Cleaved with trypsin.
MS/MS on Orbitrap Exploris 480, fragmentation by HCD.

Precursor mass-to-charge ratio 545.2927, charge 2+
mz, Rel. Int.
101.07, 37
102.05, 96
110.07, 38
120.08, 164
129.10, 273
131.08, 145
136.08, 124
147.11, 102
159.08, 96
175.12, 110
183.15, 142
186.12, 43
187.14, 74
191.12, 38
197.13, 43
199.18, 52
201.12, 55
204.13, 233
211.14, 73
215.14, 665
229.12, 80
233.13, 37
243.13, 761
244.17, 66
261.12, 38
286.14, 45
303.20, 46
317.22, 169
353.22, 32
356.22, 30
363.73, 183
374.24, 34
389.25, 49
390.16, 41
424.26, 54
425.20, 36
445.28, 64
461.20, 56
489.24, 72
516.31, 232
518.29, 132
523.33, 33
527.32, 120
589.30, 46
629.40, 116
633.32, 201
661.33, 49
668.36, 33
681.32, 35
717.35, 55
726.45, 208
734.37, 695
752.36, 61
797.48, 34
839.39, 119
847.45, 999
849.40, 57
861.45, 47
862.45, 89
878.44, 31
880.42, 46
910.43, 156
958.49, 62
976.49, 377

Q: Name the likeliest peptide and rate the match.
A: IEITDETLR - secure, 99%

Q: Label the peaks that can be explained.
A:
102.05 immonium E
175.12 y1
215.14 a2
243.13 b2
356.22 b3
389.25 y3
518.29 y4
633.32 y5
734.37 y6
847.45 y7
958.49 y8-H2O
976.49 y8
Probable co-eluting peptide: SAYKPYEAPIAAAVGK (3+, m/z 545.96): y1 147.11, b2 159.08, y2 204.13, y3 303.20, y5 445.28, y6 516.31, y7 629.40, y8 726.45, y9 797.48, b7 839.39, b8 910.43